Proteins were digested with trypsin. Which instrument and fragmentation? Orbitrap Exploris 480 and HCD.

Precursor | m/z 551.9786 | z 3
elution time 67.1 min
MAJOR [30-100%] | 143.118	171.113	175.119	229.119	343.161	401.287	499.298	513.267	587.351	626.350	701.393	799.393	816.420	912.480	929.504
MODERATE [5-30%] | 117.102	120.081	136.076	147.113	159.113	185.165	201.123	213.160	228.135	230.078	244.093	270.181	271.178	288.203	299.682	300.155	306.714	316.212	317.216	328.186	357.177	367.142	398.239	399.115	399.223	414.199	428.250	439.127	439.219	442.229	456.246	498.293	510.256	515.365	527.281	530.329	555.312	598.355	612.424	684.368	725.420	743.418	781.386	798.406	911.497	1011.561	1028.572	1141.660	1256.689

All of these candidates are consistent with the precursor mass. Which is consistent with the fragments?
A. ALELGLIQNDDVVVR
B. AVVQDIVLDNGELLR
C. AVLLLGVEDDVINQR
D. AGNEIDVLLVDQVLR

B

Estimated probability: 0.99
Peak labels: 143.118 (a(2)); 171.113 (b(2)); 175.119 (y(1)); 185.165 (internal IV-CO); 201.123 (internal DI-CO); 213.160 (internal IV); 228.135 (internal VQ); 229.119 (internal DI); 230.078 (internal DN); 244.093 (internal QD); 270.181 (b(3)); 271.178 (y(2)-NH3); 288.203 (y(2)); 300.155 (internal GEL); 328.186 (internal DIV); 343.161 (internal VQD); 357.177 (internal QDI); 398.239 (b(4)); 401.287 (y(3)); 414.199 (internal NGEL); 442.229 (internal VVQD); 456.246 (y(8)-H2O^2+); 513.267 (b(5)); 530.329 (y(4)); 587.351 (y(5)); 598.355 (a(6)); 626.350 (b(6)); 684.368 (y(6)-NH3); 701.393 (y(6)); 725.420 (b(7)); 798.406 (y(7)-H2O); 799.393 (y(7)-NH3); 816.420 (y(7)); 911.497 (y(8)-H2O); 912.480 (y(8)-NH3); 929.504 (y(8)); 1028.572 (y(9)); 1141.660 (y(10)); 1256.689 (y(11))